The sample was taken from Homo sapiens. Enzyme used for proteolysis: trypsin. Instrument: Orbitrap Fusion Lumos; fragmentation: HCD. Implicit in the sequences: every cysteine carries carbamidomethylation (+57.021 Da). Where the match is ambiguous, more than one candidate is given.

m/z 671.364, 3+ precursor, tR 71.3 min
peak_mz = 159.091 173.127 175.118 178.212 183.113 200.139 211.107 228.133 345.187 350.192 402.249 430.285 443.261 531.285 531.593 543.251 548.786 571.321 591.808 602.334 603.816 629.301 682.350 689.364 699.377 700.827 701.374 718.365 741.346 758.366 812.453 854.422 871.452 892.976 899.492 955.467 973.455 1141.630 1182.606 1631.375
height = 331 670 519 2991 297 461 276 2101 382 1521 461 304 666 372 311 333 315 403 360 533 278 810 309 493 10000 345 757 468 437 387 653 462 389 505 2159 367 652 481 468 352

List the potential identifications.
1) LNLSSNELK[GG]SLPAEINR [99%]

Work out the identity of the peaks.
y6 = 699.377 | y8 = 899.492 | b2 = 228.133 | y6 2+ = 350.192 | LK[GG]S internal = 443.261 | y7 = 812.453 | y1 = 175.118 | y15 2+ = 892.976 | y9 = 1141.630 | b10-H2O = 1182.606 | b8-NH3 = 854.422 | y3 = 402.249 | a2 = 200.139 | b7-NH3 = 741.346 | y9 2+ = 571.321 | b8 = 871.452 | b7 = 758.366 | y4 = 531.285 | b10-H2O 2+ = 591.808 | b9-NH3 2+ = 548.786 | y6-NH3 = 682.350 | b2-NH3 = 211.107